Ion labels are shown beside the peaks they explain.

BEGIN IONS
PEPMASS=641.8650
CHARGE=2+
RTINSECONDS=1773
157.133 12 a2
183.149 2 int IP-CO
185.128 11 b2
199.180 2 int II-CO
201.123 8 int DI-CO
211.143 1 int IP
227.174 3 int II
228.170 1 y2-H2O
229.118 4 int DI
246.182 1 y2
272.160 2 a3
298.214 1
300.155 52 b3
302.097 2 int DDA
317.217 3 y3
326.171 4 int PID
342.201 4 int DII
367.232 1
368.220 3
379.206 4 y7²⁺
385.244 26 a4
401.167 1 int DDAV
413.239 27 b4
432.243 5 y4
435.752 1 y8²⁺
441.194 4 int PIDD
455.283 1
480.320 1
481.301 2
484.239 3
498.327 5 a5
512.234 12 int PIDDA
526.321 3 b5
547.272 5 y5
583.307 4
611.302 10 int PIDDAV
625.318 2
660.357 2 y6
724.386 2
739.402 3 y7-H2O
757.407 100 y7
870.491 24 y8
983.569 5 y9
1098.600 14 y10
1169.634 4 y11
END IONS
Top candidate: LADIIPIDDAVK
Probability correct: 0.99
Calculated mass: 1281.7180 Da
Precursor error: -2.0 ppm
Intensity explained: 95%
Backbone bonds with an ion: 10 of 11
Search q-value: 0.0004
Protein match: Pyruvate:ferredoxin oxidoreductase (nifJ, A0A4P9C5U9)
Neutral mass: 1281.715 Da
Order taken from the database: V11-K12

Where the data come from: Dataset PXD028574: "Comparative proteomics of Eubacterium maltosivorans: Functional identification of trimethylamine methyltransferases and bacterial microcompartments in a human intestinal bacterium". This one is from Eubacterium maltosivorans. Experimental condition: material: cells; medium: basal medium with 2.5 g/L peptone and 2.5 g/L yeast extract; time: late exponential phase. Digested with trypsin. Instrument: Orbitrap Exploris 480, HCD.